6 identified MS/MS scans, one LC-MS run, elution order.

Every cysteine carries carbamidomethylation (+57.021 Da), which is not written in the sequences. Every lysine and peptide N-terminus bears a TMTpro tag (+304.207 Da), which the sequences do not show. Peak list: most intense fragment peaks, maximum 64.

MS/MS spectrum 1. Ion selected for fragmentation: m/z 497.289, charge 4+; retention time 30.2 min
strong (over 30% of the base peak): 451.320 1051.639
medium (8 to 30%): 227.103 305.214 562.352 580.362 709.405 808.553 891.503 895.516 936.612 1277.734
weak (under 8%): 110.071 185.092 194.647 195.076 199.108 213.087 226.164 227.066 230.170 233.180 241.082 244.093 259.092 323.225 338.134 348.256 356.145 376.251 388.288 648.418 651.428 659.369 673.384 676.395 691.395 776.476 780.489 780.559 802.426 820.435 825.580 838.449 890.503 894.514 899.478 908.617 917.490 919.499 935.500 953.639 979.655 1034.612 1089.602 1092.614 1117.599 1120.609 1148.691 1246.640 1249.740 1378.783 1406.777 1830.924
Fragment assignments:
185.09 → int DP-28
199.11 → int PE-28
213.09 → int DP
226.16 → y_1^2
227.10 → int PE
241.08 → int EE-18
244.09 → int QD
259.09 → int EE
305.21 → intact tag
338.13 → int PEE-18
348.26 → a_1
356.15 → int PEE
376.25 → b_1
451.32 → y_1
562.35 → y_2-18
580.36 → y_2
676.40 → int KQD
691.40 → y_3-18
709.41 → y_3
780.56 → a_2
808.55 → b_2
820.44 → y_4-18
838.45 → y_4
908.62 → a_3
917.49 → y_5-18
935.50 → y_5
936.61 → b_3
1034.61 → b_4-17
1051.64 → b_4
1148.69 → b_5
1249.74 → a_6
1277.73 → b_6
1378.78 → a_7
1406.78 → b_7
Potential peptides:
- AKQDPEEEK [secure]
Theoretical neutral mass: 1985.1251 Da | Measured neutral mass: 1985.127 Da

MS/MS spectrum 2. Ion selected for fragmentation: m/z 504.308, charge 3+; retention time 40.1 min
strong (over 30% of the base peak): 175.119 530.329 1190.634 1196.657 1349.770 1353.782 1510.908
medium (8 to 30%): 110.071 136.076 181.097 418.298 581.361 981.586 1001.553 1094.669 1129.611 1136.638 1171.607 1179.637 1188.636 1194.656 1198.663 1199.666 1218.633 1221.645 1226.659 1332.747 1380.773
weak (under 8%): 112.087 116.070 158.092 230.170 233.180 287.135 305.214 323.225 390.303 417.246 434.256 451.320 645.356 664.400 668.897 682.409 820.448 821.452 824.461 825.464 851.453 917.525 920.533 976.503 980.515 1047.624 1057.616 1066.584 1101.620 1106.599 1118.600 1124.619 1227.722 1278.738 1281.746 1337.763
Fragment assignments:
112.09 → R-17 immonium
158.09 → y_1-17
175.12 → y_1
287.14 → y_2-17
305.21 → intact tag
417.25 → y_3
434.26 → b_1
530.33 → y_4
645.36 → y_5
668.90 → b_6^2
981.59 → b_3
1094.67 → b_4
1510.91 → precursor
Potential peptides:
- EKDLLER [probable]
Theoretical neutral mass: 1509.9012 Da | Measured neutral mass: 1509.902 Da

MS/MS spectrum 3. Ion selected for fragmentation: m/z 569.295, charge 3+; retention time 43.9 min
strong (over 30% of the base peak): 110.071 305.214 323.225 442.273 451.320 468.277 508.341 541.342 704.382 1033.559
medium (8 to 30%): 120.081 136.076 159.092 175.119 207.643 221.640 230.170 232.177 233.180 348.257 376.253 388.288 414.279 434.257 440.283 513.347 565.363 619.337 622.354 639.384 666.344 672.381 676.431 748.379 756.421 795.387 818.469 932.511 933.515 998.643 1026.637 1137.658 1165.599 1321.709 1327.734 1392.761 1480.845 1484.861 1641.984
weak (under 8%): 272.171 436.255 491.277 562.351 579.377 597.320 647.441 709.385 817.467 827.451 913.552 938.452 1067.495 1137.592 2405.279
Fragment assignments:
136.08 → Y immonium
305.21 → intact tag
440.28 → a_1
451.32 → y_1
468.28 → b_1
508.34 → y_2
622.35 → b_3
639.38 → y_3
709.39 → b_4
938.45 → b_7
1067.50 → b_8
Potential peptides:
- YPGSGDGEMGK [secure]
Theoretical neutral mass: 1704.8638 Da | Measured neutral mass: 1704.863 Da

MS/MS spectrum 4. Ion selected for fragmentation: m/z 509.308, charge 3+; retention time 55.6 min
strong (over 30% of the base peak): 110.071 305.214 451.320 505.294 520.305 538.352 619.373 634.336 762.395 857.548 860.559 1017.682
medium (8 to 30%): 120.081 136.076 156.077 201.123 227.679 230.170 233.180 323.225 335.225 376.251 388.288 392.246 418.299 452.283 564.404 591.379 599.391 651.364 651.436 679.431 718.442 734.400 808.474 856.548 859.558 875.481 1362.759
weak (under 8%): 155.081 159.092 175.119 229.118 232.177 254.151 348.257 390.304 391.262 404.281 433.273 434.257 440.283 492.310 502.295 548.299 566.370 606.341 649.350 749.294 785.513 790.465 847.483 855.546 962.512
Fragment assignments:
305.21 → intact tag
392.25 → b_1
451.32 → y_1
492.31 → a_2
502.30 → b_2-18
520.31 → b_2
564.40 → y_2
591.38 → a_3
619.37 → b_3
679.43 → y_3
718.44 → b_4
790.47 → y_4-18
808.47 → y_4
847.48 → b_5
962.51 → b_6
Potential peptides:
- SQVVEDLK [secure]
Theoretical neutral mass: 1524.9009 Da | Measured neutral mass: 1524.902 Da

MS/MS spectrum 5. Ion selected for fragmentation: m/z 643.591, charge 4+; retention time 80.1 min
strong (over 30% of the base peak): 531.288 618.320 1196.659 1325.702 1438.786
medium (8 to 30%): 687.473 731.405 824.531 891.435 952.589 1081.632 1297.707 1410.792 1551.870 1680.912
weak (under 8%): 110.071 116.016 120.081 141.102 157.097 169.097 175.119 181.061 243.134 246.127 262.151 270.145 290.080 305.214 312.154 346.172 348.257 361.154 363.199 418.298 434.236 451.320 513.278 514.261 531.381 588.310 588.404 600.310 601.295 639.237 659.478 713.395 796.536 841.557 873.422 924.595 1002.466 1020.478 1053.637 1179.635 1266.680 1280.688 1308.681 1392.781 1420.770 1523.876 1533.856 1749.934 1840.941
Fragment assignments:
110.07 → H immonium
141.10 → int PA-28
157.10 → int GV
169.10 → int PA
175.12 → y_1
243.13 → int EL
262.15 → y_2
270.15 → int PAT
290.08 → int EC
305.21 → intact tag
346.17 → y_3-17
361.15 → int CLS
363.20 → y_3
418.30 → b_1
434.24 → y_4
513.28 → y_5-18
514.26 → y_5-17
531.29 → y_5
531.38 → b_2
588.40 → b_3
600.31 → y_6-18
601.30 → y_6-17
618.32 → y_6
659.48 → a_4
687.47 → b_4
713.40 → y_7-18
731.41 → y_7
796.54 → a_5
824.53 → b_5
873.42 → y_8-18
891.44 → y_8
924.60 → a_6
952.59 → b_6
1002.47 → y_9-18
1020.48 → y_9
1053.64 → a_7
1081.63 → b_7
1179.64 → b_8-17
1196.66 → b_8
1297.71 → a_9
1308.68 → b_9-17
1325.70 → b_9
1410.79 → a_10
1420.77 → b_10-18
1438.79 → b_10
1523.88 → a_11
1533.86 → b_11-18
1551.87 → b_11
1680.91 → b_12
1840.94 → b_13
Potential peptides:
- IIGVHQEDELLECLSPATSR [secure]
Theoretical neutral mass: 2570.3335 Da | Measured neutral mass: 2570.335 Da

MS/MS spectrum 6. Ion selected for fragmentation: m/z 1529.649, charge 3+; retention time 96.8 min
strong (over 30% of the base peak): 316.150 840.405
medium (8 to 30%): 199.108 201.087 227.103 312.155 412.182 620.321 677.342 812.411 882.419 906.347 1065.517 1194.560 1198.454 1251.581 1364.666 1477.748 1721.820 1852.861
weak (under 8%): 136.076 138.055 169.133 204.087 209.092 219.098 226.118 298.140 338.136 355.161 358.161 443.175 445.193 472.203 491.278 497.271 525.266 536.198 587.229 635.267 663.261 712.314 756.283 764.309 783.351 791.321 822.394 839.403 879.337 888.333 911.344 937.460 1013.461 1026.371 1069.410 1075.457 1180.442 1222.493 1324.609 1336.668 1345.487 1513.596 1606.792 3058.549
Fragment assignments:
136.08 → Y immonium
199.11 → int EP-28
201.09 → y_2-18
209.09 → int EP-18
219.10 → y_2
226.12 → int PQ
227.10 → int EP
298.14 → y_3-18
312.16 → int PVD
316.15 → y_3
355.16 → int PQE
358.16 → int LED
412.18 → int PQEG
443.18 → int PSEE
445.19 → y_4
472.20 → int PSSEA
491.28 → b_2
525.27 → int PQEGI
536.20 → int QDYE
620.32 → b_3
635.27 → int PSSEAY
663.26 → int PSEEGY
677.34 → b_4
812.41 → a_5
822.39 → b_5-18
840.41 → b_5
937.46 → b_6
1065.52 → b_7
1194.56 → b_8
1251.58 → b_9
1336.67 → a_10
1364.67 → b_10
1477.75 → b_11
1513.60 → y_13
1606.79 → b_12
1721.82 → b_13
1852.86 → b_14
Potential peptides:
- GEEGYPQEGILEDMPVDPSSEAYEM[Oxidation]PSEEGYQDYEPEA [probable]
Theoretical neutral mass: 4585.9274 Da | Measured neutral mass: 4585.925 Da

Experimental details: This one is from Rattus norvegicus. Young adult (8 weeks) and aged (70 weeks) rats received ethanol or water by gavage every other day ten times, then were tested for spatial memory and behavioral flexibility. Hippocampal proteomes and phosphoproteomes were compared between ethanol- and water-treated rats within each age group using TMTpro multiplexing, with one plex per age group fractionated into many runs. The sample: material: hippocampus; time: aged (70 weeks old at start); tmt mix: ethanol gavage and water gavage rats; fraction: 22. Proteolysis: trypsin. Instrument: Q Exactive HF.